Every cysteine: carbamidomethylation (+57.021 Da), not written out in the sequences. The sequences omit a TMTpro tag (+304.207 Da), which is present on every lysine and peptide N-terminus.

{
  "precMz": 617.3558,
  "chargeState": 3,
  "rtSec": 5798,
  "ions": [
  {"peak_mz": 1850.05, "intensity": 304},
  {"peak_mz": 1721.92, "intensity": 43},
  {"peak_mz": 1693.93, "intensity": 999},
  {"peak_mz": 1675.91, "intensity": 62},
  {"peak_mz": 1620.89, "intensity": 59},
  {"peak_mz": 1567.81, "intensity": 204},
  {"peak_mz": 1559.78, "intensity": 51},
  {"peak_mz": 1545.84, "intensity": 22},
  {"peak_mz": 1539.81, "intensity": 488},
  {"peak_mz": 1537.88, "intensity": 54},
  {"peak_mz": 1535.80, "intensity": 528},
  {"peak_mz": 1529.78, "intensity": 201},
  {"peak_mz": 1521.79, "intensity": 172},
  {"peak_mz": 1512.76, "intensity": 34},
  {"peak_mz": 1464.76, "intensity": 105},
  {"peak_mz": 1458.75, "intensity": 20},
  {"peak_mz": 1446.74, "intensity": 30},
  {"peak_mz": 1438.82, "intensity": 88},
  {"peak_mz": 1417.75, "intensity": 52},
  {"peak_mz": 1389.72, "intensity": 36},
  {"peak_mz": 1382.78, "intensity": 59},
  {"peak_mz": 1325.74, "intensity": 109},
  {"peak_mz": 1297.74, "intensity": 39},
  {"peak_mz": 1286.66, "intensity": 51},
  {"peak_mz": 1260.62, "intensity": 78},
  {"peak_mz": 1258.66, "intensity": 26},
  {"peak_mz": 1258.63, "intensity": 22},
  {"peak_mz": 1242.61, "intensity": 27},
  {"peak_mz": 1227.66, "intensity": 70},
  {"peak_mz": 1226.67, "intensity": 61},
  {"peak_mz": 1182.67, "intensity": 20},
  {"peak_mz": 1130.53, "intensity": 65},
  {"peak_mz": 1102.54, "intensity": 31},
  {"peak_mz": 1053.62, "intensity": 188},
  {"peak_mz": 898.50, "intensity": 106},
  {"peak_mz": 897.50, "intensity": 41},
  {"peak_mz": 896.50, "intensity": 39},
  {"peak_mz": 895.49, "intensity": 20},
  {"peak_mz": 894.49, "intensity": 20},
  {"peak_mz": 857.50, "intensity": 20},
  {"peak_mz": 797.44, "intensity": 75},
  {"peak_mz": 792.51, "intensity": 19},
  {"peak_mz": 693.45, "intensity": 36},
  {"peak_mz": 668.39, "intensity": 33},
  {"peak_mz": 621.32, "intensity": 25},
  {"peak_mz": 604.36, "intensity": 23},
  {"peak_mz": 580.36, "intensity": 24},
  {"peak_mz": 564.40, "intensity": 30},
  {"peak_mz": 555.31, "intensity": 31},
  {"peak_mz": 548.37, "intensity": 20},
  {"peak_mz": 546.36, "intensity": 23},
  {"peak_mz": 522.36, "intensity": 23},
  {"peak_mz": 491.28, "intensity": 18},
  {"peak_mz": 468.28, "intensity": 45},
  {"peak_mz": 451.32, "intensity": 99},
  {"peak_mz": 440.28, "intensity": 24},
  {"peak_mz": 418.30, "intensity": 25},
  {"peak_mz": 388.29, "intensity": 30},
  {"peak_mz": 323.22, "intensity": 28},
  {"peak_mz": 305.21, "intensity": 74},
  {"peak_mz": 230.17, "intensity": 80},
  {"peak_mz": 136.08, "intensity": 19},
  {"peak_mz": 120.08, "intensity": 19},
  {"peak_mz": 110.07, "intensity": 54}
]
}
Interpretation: YSLEPVAAELK + a sodium ion in place of a proton (+21.982 Da) (site open) - low, 40%; something else - low, 60%
Annotation: 136.08 [imm(Y)], 305.21 [whole tag], 440.28 [a1], 451.32 [y1], 468.28 [b1], 555.31 [b2], 564.40 [y2], 668.39 [b3], 797.44 [b4], 857.50 [y5], 894.49 [b5], 895.49 [b5 M+1], 1053.62 [y7], 1182.67 [y8], 1258.66 [a9], 1286.66 [b9], 1382.78 [y10], 1850.05 [prec]

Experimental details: The sample was obtained from Mus musculus. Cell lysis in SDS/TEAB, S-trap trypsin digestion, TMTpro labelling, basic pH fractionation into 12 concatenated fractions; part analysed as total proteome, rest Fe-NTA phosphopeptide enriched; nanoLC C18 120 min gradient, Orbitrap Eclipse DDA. Experimental condition: material: chondrocytes; extract: total protein (unenriched); fraction: 05. The digestion used trypsin.